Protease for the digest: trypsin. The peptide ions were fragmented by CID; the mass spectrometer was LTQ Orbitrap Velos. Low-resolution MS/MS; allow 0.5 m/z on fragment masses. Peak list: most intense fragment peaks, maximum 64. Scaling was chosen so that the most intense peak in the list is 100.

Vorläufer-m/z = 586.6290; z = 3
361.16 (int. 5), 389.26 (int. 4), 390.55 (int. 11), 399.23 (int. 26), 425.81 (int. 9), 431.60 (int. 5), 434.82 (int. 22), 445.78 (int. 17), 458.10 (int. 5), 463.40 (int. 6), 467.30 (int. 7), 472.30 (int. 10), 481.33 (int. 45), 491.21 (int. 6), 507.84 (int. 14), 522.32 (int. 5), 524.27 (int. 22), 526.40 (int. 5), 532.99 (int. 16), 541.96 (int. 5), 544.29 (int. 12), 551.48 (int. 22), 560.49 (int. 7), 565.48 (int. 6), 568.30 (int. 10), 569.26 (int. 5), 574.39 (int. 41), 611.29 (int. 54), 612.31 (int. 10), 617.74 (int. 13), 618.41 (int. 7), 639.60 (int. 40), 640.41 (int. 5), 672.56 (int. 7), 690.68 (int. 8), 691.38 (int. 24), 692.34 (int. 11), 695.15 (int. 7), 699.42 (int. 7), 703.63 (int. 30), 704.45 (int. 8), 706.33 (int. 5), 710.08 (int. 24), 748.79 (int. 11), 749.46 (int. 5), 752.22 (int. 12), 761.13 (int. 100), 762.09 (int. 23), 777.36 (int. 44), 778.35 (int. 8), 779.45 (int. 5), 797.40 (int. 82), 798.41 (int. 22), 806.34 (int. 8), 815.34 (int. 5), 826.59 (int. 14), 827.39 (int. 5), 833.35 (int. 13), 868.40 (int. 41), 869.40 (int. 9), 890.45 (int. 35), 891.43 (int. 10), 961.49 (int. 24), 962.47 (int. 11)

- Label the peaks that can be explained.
  y3 = 361.16, b7^2+ = 389.26, y6^2+ = 399.23, y7-H2O^2+ = 425.81, y7^2+ = 434.82, b8^2+ = 445.78, b9-H2O^2+ = 472.30, b9^2+ = 481.33, y8^2+ = 491.21, y4 = 524.27, b10^2+ = 574.39, y5 = 611.29, y5 M+1 = 612.31, b11^2+ = 617.74, b12^2+ = 699.42, b6 = 706.33, b13^2+ = 748.79, b7 = 777.36, b7 M+1 = 778.35, y6 = 797.40, y6 M+1 = 798.41, y14^2+ = 815.34, y7 = 868.40, y7 M+1 = 869.40, b8 = 890.45, b8 M+1 = 891.43, b9 = 961.49, b9 M+1 = 962.47

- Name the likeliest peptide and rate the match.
  KFDLSDALAWSYVDK (confidence 0.99)

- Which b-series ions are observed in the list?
  b6, b7, b8, b9, b10, b11, b12 and b13.